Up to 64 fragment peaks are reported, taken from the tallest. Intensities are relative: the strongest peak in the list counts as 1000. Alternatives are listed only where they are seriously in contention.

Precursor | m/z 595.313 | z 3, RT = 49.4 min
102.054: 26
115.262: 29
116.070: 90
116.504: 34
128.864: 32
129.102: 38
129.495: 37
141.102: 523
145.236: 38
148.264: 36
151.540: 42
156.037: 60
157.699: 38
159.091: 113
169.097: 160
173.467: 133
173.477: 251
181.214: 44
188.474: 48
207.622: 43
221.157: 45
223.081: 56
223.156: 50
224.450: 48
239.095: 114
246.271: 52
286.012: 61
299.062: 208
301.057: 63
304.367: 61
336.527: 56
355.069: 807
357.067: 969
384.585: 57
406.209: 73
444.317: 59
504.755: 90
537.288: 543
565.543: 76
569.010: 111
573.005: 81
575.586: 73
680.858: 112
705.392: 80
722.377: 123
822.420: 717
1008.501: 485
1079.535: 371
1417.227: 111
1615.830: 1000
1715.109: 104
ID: APPGTPAIAWGEVPRHQ (90%)
Theoretical neutral mass: 1782.9166 Da
Bond coverage: 6 of 16
Protein: Interleukin-27 receptor subunit alpha (IL27RA, Q6UWB1)
Protein positions: 428-444
Precursor neutral mass: 1782.917 Da
Fragment matches: {"537.288": "y4", "822.420": "y7", "1008.501": "y8", "504.755": "y8(2+)", "1079.535": "y9", "680.858": "y12(2+)", "1615.830": "y15", "169.097": "b2", "705.392": "b8", "722.377": "y13-18(2+)", "406.209": "b5-18", "141.102": "a2", "102.054": "Imm-E", "159.091": "Imm-W"}

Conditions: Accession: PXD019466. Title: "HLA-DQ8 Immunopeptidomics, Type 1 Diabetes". The sample was sourced from Homo sapiens. Conditions of this sample: material: B lymphoblastoid cells (EBV-transformed), HLA-DQ8 immunopurified peptides; extract: anti-HLA-DQ immunoaffinity, acid elution. Prep note: protease digestion skipped. Acquisition was done on Orbitrap Fusion.